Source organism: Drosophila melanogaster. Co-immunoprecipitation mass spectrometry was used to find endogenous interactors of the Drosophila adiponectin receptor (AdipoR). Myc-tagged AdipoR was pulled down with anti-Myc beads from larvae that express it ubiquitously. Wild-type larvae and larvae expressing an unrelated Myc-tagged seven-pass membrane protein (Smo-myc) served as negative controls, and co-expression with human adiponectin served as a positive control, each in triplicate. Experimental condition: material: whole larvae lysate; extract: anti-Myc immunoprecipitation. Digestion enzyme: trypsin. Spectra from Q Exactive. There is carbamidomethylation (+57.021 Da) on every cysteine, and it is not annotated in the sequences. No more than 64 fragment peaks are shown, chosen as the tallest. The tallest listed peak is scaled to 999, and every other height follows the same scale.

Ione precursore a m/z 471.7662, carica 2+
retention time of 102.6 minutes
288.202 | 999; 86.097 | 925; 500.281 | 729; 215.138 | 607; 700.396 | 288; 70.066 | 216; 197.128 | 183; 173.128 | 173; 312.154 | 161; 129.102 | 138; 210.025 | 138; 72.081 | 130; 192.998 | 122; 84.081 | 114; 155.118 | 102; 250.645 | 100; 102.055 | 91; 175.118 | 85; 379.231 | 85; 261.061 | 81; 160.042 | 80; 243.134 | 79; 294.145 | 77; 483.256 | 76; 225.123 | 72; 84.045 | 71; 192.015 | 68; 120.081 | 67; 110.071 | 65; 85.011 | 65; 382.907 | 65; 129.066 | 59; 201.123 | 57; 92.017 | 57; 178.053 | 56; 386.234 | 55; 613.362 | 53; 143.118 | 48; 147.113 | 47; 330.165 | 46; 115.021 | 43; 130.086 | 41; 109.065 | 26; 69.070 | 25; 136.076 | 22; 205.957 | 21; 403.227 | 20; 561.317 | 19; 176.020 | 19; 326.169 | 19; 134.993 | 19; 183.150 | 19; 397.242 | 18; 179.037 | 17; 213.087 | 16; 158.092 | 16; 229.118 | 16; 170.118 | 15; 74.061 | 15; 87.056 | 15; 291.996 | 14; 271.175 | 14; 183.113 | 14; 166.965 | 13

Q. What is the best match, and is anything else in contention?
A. EISIPDLR - almost certain

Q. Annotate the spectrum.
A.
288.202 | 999 y2; 86.097 | 925 L/I immonium; 500.281 | 729 y4; 215.138 | 607 a2; 700.396 | 288 y6; 70.066 | 216 P immonium; 197.128 | 183 ?; 173.128 | 173 int IS-CO; 312.154 | 161 b3-H2O; 129.102 | 138 ?; 210.025 | 138 ?; 72.081 | 130 ?; 192.998 | 122 ?; 84.081 | 114 ?; 155.118 | 102 ?; 250.645 | 100 y4++; 102.055 | 91 a1; 175.118 | 85 y1; 379.231 | 85 ?; 261.061 | 81 ?; 160.042 | 80 ?; 243.134 | 79 b2; 294.145 | 77 ?; 483.256 | 76 y4-NH3; 225.123 | 72 b2-H2O; 84.045 | 71 E-H2O immonium; 192.015 | 68 ?; 120.081 | 67 ?; 110.071 | 65 ?; 85.011 | 65 ?; 382.907 | 65 ?; 129.066 | 59 ?; 201.123 | 57 int IS; 92.017 | 57 ?; 178.053 | 56 ?; 386.234 | 55 ?; 613.362 | 53 y5; 143.118 | 48 ?; 147.113 | 47 ?; 330.165 | 46 b3; 115.021 | 43 ?; 130.086 | 41 ?; 109.065 | 26 ?; 69.070 | 25 ?; 136.076 | 22 ?; 205.957 | 21 ?; 403.227 | 20 y3; 561.317 | 19 ?; 176.020 | 19 ?; 326.169 | 19 int IPD; 134.993 | 19 ?; 183.150 | 19 ?; 397.242 | 18 ?; 179.037 | 17 ?; 213.087 | 16 int PD; 158.092 | 16 y1-NH3; 229.118 | 16 int DL; 170.118 | 15 ?; 74.061 | 15 ?; 87.056 | 15 ?; 291.996 | 14 ?; 271.175 | 14 y2-NH3; 183.113 | 14 int IS-H2O; 166.965 | 13 ?

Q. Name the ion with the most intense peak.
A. The m/z 288.202 peak is y2, meaning the last 2 residues (LR), charge 1+.

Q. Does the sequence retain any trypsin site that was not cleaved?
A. None present.